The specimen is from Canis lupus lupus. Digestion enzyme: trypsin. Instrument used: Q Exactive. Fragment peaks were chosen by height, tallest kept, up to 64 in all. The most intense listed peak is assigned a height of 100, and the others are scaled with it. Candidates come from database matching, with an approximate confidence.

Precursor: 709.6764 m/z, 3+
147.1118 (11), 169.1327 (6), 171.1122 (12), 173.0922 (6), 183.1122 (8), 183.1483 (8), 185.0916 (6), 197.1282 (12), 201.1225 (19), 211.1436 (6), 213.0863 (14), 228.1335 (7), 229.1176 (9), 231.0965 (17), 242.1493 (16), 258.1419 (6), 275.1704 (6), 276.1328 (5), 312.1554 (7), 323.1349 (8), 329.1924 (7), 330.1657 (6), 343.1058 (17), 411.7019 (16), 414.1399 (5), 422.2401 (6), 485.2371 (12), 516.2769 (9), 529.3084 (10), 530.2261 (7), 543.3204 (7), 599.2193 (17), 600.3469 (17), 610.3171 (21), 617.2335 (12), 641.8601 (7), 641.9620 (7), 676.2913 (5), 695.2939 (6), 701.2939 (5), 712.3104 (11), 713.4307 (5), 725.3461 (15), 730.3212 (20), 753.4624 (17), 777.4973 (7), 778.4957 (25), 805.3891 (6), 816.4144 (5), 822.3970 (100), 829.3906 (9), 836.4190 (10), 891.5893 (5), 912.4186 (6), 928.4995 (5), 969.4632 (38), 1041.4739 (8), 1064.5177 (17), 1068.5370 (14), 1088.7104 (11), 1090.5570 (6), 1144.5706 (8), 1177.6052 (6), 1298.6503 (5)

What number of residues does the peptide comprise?
Residue count: 19.

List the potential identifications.
EAC[+57.0215]AQGLVTEVFPDSTFQK
Estimated probability: 0.99

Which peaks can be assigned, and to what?
147.1118 = y1+ | 171.1122 = GL internal | 173.0922 = a2+ | 183.1122 = VT-H2O internal | 185.0916 = PD-CO internal | 201.1225 = VT internal | 213.0863 = PD internal | 229.1176 = EV internal | 231.0965 = TE internal | 258.1419 = y2-NH3+ | 275.1704 = y2+ | 276.1328 = FQ internal | 312.1554 = VTE-H2O internal | 330.1657 = VTE internal | 343.1058 = b3-H2O+ | 411.7019 = y7++ | 414.1399 = b4-H2O+ | 422.2401 = y3+ | 485.2371 = y8++ | 599.2193 = b6-H2O+ | 610.3171 = y5+ | 617.2335 = b6+ | 676.2913 = PDSTFQ internal | 712.3104 = b7-H2O+ | 725.3461 = y6+ | 730.3212 = b7+ | 822.3970 = y7+ | 829.3906 = b8+ | 912.4186 = b9-H2O+ | 969.4632 = y8+ | 1041.4739 = b10-H2O+ | 1068.5370 = y9+

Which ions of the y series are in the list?
y1, y2, y3, y5, y6, y7, y8 and y9.

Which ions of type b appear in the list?
b6, b7 and b8.

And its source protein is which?
Enoyl-CoA delta isomerase 2 (ECI2, A0A8C0RGX9), residues 306 to 324.